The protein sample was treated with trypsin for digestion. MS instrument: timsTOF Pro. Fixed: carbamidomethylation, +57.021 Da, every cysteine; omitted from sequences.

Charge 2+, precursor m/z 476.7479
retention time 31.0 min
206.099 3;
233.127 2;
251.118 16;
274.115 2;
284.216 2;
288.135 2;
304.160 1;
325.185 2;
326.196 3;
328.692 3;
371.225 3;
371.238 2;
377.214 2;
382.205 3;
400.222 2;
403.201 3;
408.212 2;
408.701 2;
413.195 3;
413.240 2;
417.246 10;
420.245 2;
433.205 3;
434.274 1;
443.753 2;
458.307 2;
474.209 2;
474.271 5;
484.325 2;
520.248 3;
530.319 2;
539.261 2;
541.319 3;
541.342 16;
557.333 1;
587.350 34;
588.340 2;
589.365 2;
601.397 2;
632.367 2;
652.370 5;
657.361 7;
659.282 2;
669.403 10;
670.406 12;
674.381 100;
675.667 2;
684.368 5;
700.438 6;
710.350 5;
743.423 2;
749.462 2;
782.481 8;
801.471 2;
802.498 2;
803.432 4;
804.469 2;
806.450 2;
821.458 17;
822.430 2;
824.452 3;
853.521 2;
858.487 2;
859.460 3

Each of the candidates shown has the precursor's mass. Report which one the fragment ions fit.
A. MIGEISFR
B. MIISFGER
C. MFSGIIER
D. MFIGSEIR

(C)

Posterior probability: 99%
Interpreted peaks:
251.118,a2
304.160,y2
328.692,y6-H2O++
400.222,y3-NH3
413.240,int. GIIE
417.246,y3
587.350,y5
657.361,y6-NH3
674.381,y6
803.432,y7-H2O
821.458,y7